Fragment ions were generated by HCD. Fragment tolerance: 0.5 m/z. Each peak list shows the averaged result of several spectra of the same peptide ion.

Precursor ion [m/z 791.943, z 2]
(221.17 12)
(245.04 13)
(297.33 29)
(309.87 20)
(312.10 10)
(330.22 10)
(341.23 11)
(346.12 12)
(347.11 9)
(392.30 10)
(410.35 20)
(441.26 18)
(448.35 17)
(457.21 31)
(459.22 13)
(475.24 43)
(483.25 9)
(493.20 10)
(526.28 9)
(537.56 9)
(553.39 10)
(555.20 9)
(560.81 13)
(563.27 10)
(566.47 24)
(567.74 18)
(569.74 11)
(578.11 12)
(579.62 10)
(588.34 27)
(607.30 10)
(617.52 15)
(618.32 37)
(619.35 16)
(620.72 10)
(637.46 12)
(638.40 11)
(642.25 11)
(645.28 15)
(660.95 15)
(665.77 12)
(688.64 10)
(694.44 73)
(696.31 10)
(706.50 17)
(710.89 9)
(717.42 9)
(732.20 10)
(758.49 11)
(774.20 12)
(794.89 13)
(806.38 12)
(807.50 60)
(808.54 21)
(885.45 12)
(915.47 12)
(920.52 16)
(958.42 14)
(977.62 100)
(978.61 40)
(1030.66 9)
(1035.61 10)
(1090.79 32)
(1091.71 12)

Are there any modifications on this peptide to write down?
Yes - a heavy SILAC label on L13.

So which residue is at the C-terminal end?
Lysine (K)

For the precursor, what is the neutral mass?
The expression (m/z − 1.00728) × 2 evaluates to 1581.871 Da.

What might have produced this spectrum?
EDFTIGILGAGVL[+6.0201]GSK (0.99)

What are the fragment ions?
410.35 y4, 566.47 y6, 637.46 y7, 694.44 y8, 807.50 y9, 920.52 y10, 977.62 y11, 1090.79 y12, 245.04 b2, 493.20 b4, 475.24 b4-H2O, 588.34 b5-H2O, 645.28 b6-H2O, 758.49 b7-H2O, 392.30 b3 or y4-H2O, 808.54 y9 isotope, 978.61 y11 isotope, 1091.71 y12 isotope

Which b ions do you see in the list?
b2 and b4.

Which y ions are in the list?
y4, y6, y7, y8, y9, y10, y11 and y12.

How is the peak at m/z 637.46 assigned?
m/z 637.46 represents y7, namely the last 7 residues (AGVLGSK), charge 1+.

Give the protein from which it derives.
Glyoxylate/hydroxypyruvate reductase A (ghrA, P75913), residues 135 to 150.